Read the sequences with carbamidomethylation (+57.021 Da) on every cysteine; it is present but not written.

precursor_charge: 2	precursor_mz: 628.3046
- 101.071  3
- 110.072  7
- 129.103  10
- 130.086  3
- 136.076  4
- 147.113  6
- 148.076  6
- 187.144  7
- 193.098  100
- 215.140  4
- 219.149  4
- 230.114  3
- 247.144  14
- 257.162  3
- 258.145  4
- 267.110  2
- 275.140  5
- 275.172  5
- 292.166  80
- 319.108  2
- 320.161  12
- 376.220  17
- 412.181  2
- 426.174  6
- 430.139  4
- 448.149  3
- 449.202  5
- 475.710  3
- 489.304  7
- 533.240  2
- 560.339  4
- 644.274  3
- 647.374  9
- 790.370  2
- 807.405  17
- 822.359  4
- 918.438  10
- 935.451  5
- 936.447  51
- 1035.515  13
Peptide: (+43.01)-YIECSALTQK
Confidence in the match: 50%
Runners-up: (+43.01)-YLECSALTQK, 50%
Leucine and isoleucine cannot be told apart here.
Annotation (first sequence):
- 101.071  3 = Imm-Q
- 110.072  7 = n/a
- 129.103  10 = y_1-H2O+
- 130.086  3 = y_1-NH3+
- 136.076  4 = Imm-Y
- 147.113  6 = y_1+
- 148.076  6 = n/a
- 187.144  7 = internal-LT-CO
- 193.098  100 = n/a
- 215.140  4 = internal-LT
- 219.149  4 = n/a
- 230.114  3 = internal-TQ
- 247.144  14 = n/a
- 257.162  3 = y_2-H2O+
- 258.145  4 = y_2-NH3+
- 267.110  2 = n/a
- 275.140  5 = n/a
- 275.172  5 = y_2+
- 292.166  80 = a_2+
- 319.108  2 = internal-CSA
- 320.161  12 = b_2+
- 376.220  17 = y_3+
- 412.181  2 = n/a
- 426.174  6 = n/a
- 430.139  4 = n/a
- 448.149  3 = internal-ECSA
- 449.202  5 = b_3+
- 475.710  3 = n/a
- 489.304  7 = y_4+
- 533.240  2 = n/a
- 560.339  4 = y_5+
- 644.274  3 = n/a
- 647.374  9 = y_6+
- 790.370  2 = n/a
- 807.405  17 = y_7+
- 822.359  4 = n/a
- 918.438  10 = y_8-H2O+
- 935.451  5 = n/a
- 936.447  51 = y_8+
- 1035.515  13 = n/a

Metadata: Organism: Homo sapiens. Sample conditions: run type: fraction series; strain: MHCC97H; material: cells; health: hepatocellular carcinoma; method: Q Exactive, data-dependent LC-MS/MS; fraction: fraction 24. Precursors were fragmented using HCD.